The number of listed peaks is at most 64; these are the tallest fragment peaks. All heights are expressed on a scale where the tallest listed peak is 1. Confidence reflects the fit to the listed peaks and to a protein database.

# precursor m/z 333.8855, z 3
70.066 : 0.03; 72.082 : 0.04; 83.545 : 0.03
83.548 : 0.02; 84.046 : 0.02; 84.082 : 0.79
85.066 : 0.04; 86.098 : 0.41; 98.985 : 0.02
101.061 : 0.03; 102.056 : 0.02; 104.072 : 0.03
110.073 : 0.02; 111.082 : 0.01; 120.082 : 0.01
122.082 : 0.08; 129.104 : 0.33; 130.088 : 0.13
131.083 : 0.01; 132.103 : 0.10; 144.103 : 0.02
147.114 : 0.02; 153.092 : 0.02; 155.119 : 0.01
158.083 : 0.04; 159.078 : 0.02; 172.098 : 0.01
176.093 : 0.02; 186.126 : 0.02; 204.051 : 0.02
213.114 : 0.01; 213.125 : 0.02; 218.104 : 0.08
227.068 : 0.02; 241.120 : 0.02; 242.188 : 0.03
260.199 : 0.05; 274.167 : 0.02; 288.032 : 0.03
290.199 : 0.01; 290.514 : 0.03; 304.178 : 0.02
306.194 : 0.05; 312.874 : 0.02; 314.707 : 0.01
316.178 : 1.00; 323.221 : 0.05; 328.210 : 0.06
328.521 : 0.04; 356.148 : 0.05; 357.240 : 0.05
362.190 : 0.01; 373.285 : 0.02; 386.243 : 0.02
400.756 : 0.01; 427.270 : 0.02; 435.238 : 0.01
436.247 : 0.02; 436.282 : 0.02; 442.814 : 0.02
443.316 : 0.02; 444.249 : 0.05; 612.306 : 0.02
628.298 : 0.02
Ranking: {"KASPKRLSL": "90%"}
Modified residues: none | Theoretical neutral mass: 998.6237 Da | Precursor mass error: +11.0 ppm | Protein match: Protein MTSS 2 (MTSS2, Q765P7) | Observed mass: 998.635 Da
Matched peaks:
- 70.066: immonium P
- 84.082: immonium K-NH3
- 86.098: immonium L/I
- 132.103: y1+
- 328.210: precursor-NH3+++
- 357.240: y6++
- 400.756: y7++
- 427.270: y8-H2O++
- 436.282: y8++

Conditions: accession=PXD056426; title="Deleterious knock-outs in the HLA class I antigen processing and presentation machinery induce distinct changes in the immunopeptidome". The analysed material came from Homo sapiens. Experimental condition: strain: HAP1; material: cultured cells; extract: HLA class I immunopeptides (W6/32 immunoprecipitation). Undigested sample; no protease applied. Instrument: Q Exactive HF, HCD.